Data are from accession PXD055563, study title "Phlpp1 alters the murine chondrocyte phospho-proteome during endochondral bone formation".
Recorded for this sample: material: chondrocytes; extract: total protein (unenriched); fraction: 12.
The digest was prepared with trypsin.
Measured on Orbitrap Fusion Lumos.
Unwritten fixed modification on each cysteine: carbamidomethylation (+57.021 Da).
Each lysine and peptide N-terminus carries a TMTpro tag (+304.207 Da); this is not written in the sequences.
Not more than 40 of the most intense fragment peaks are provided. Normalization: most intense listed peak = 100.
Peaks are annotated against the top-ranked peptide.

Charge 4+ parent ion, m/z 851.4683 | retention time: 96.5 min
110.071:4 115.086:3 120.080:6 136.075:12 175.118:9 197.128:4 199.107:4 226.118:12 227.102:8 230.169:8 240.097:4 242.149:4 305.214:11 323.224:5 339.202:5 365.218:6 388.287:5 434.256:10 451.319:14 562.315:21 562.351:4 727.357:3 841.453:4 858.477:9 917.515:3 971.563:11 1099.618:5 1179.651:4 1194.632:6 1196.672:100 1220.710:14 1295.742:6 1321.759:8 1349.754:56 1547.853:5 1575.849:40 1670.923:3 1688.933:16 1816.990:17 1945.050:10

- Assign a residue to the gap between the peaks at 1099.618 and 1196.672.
  The residue mass of proline (P) is 97.053, which matches the gap of 97.054.

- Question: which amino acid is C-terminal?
  Residue: arginine (R).

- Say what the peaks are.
  y1+ +R = 175.118; y7+ = 858.477; y8+ +L = 971.563; y9+ +Q = 1099.618; y10+ +P = 1196.672; y11+ +V = 1295.742; b1+ +E = 434.256; b2+ +Q = 562.315; b5+ +PEK = 1220.710; b6+ +E = 1349.754; b8+ +PE = 1575.849; b9+ +L = 1688.933; b10+ +Q = 1816.990; b11+ +Q = 1945.050; y7-NH3+ = 841.453; y10-NH3+ = 1179.651; b9-H2O+ = 1670.923; a6+ = 1321.759; a8+ = 1547.853; VP internal = 197.128; PE-CO internal = 199.107; QP internal = 226.118; PE internal = 227.102; LQ internal = 242.149; PQL internal = 339.202; EK internal = 562.351; imm Y = 136.075; whole tag = 305.214

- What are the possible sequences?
  EQPEKEPELQQYVPQLQNNTILR (almost certain, 99%)

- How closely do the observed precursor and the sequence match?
  The theoretical m/z is 851.4683, which gives an error of 0.0 ppm.

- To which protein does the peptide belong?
  Eukaryotic translation initiation factor 3 subunit A (Eif3a, P23116), residues 416 to 438.

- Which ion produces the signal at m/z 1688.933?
  The identity of the m/z 1688.933 peak is b9+: the first 9 residues (EQPEKEPEL), charge 1+.